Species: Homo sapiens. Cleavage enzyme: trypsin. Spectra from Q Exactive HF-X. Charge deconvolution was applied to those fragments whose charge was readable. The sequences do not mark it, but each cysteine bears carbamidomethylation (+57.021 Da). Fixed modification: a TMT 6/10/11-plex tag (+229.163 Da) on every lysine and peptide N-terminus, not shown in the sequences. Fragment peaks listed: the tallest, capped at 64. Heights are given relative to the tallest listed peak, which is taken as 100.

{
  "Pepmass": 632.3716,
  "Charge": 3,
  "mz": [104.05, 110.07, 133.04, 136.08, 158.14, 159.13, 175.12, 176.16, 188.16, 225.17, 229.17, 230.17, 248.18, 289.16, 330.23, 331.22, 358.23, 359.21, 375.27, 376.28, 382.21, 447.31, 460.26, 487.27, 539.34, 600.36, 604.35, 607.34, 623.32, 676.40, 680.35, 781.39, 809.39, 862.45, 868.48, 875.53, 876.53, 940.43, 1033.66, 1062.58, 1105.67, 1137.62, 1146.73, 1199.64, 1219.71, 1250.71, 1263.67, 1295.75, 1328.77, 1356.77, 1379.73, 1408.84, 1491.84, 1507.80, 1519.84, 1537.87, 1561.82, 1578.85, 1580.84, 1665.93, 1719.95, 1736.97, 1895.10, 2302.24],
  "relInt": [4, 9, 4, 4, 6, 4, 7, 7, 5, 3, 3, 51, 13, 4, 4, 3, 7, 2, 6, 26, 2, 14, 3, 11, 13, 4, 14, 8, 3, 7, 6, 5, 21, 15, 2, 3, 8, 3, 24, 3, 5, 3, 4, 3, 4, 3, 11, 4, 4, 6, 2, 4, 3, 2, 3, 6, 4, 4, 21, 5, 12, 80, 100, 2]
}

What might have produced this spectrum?
QEIFDKHYK (prob. 0.99)

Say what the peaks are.
- parent, 1895.10
- tag ion, 230.17
- y1, 376.28
- y4, 1033.66
- b5, 862.45
- y2, 539.34
- b2, 487.27
- immonium H, 110.07
- y3, 676.40
- b1, 358.23
- y8, 1537.87
- b7, 1356.77
- y6, 1295.75
- b3, 600.36
- b6, 1219.71
- y7, 1408.84
- immonium Y, 136.08
- a7, 1328.77
- a1, 330.23
- b8, 1519.84
- a8, 1491.84